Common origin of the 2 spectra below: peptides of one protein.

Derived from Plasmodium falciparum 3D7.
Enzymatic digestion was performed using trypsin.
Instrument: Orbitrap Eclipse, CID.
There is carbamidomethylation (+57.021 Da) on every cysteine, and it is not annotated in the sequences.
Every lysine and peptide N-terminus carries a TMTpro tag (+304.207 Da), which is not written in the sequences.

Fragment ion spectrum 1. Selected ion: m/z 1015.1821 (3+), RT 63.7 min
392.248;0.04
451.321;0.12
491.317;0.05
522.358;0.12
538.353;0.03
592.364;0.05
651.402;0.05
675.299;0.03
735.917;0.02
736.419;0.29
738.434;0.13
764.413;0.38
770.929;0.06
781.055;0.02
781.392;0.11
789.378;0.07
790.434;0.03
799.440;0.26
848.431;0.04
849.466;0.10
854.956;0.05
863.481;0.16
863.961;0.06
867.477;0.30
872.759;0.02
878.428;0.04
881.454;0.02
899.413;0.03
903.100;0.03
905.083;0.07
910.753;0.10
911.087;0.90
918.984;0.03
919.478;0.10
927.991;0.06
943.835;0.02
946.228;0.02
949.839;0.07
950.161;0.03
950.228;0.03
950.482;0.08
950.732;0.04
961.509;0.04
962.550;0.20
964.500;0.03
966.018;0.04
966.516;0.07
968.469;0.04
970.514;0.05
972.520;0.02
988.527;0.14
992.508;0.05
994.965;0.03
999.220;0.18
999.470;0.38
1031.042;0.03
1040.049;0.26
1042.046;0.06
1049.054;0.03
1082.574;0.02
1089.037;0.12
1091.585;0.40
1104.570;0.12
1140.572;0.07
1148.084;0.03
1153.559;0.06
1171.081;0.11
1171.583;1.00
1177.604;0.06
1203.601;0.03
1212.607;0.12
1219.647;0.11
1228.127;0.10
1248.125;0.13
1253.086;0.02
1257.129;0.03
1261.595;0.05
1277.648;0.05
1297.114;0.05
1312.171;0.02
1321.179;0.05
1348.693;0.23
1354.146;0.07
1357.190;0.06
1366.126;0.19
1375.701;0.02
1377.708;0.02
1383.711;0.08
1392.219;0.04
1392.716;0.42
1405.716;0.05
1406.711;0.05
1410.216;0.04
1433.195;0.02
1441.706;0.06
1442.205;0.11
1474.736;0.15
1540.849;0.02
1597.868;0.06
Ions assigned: {"451.32": "y1", "522.36": "y2", "651.40": "y3", "738.43": "y4", "867.48": "y5", "736.42": "y8 2+", "848.43": "y10 2+", "1140.57": "y15 2+", "392.25": "b1", "491.32": "b2", "592.36": "b3", "764.41": "b5", "863.48": "b6", "962.55": "b7", "1091.59": "b8", "1219.65": "b9", "1348.69": "b10", "1405.72": "b11", "1089.04": "b15 2+", "1153.56": "b16 2+", "1261.60": "b18 2+", "1297.11": "b19 2+", "849.47": "y5-H2O", "964.50": "y6-H2O", "1540.85": "y9-H3PO4", "770.93": "y9-H3PO4 2+", "1597.87": "y10-H3PO4", "799.44": "y10-H3PO4 2+", "863.96": "y11-H3PO4 2+", "927.99": "y12-H3PO4 2+", "968.47": "y12-NH3 2+", "992.51": "y13-H3PO4 2+", "1042.05": "y14-H3PO4 2+", "1177.60": "y17-H3PO4 2+", "1228.13": "y18-H3PO4 2+", "1474.74": "b12-H3PO4", "1040.05": "b15-H3PO4 2+", "1104.57": "b16-H3PO4 2+", "1148.08": "b17-H3PO4 2+", "1212.61": "b18-H3PO4 2+", "1253.09": "b18-NH3 2+", "1248.13": "b19-H3PO4 2+", "1406.71": "b11 13C"}
Proposed peptide: SVTGDVVEQEGS[+79.9663]GKDESEAK
Confidence: 99%

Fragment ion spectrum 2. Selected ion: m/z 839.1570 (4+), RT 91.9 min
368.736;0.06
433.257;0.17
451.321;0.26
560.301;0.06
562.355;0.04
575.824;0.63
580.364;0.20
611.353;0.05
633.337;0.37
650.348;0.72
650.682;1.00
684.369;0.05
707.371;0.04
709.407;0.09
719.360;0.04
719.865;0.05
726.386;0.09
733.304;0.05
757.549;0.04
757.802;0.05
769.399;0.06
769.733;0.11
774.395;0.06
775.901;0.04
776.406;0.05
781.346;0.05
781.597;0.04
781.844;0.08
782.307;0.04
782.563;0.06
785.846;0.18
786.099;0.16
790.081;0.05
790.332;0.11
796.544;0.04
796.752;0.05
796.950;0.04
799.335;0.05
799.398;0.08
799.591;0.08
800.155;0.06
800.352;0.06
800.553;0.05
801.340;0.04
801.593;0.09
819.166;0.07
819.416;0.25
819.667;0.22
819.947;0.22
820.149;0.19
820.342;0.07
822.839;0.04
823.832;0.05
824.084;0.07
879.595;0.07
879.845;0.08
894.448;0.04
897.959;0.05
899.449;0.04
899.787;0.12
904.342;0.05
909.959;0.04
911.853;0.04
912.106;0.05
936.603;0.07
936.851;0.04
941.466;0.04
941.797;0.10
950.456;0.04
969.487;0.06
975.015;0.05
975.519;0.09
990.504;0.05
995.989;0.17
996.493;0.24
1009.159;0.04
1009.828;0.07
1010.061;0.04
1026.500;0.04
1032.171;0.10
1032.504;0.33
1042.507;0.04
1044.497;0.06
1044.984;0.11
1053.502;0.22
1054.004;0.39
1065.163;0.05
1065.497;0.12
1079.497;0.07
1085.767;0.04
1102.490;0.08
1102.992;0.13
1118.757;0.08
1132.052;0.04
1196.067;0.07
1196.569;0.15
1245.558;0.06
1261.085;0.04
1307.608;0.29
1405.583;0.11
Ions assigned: {"451.32": "y1", "580.36": "y2", "368.74": "y3 2+", "433.26": "y4 2+", "575.82": "y7 2+", "633.34": "y8 2+", "719.36": "y10 2+", "775.90": "y11 2+", "975.02": "y14 2+", "650.35": "y14 3+", "726.39": "y16 3+", "769.40": "y17 3+", "899.45": "y20 3+", "1405.58": "b9", "1044.98": "b15 2+", "1102.49": "b16 2+", "562.36": "y2-H2O", "560.30": "b3-H3PO4", "707.37": "b4-H3PO4", "950.46": "b6-H3PO4", "1079.50": "b7-H3PO4", "1307.61": "b9-H3PO4", "909.96": "b13-H3PO4 2+", "995.99": "b15-H3PO4 2+", "1053.50": "b16-H3PO4 2+", "1196.07": "b19-H3PO4 2+", "650.68": "y14 3+ 13C", "719.87": "y10 2+ 13C", "769.73": "y17 3+ 13C", "776.41": "y11 2+ 13C", "899.79": "y20 3+ 13C", "975.52": "y14 2+ 13C", "996.49": "b15-H3PO4 2+ 13C", "1054.00": "b16-H3PO4 2+ 13C", "1102.99": "b16 2+ 13C", "1196.57": "b19-H3PO4 2+ 13C"}
Proposed peptide: EGS[+79.9663]FNEEIDIRELGDDGVEEREK
Confidence: 99%

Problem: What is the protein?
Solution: Antigen 332, DBL-like protein (PF3D7_1149000, Q8IHN4).